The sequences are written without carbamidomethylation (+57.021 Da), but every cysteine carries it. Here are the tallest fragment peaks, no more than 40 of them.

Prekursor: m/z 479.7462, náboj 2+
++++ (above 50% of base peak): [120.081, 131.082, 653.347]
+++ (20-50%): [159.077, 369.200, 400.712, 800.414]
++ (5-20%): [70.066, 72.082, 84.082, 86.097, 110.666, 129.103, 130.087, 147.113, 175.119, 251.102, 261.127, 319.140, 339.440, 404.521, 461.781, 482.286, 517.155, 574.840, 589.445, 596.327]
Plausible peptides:
  SAFGNIGHR - very strong
Calculated monoisotopic mass: 957.4781 Da
Precursor mass error: -0.2 ppm
Organism: Saccharomyces cerevisiae
Neutral mass: 957.478 Da
Annotation: y1 175.12; y3 369.20; y4 482.29; y5 596.33; y6 653.35; y7 800.41; y7 2+ 400.71; b2 159.08; a2 131.08; FGN internal 319.14; immonium L/I 86.10; immonium F 120.08

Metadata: Species of origin: Saccharomyces cerevisiae. TAP pull-down on IgG magnetic beads with benzonase, SDS-PAGE, Exo1-TAP band excised, in-gel trypsin/LysC digestion; nanoLC C18 91 min gradient, Q Exactive HF-X, top20 HCD DDA. Experimental condition: strain: VBD2070; material: meiotic cells; genotype: ndt80 deletion, Exo1-TAP, inducible CDC5; treatment: CDC5 induction; time: 8 h 15 min in meiosis (1 h 15 min after CDC5 induction); medium: sporulation medium; extract: Exo1-TAP pull-down, excised gel band. Digest: trypsin. For these measurements the instrument was Q Exactive HF-X and fragmentation was done by HCD.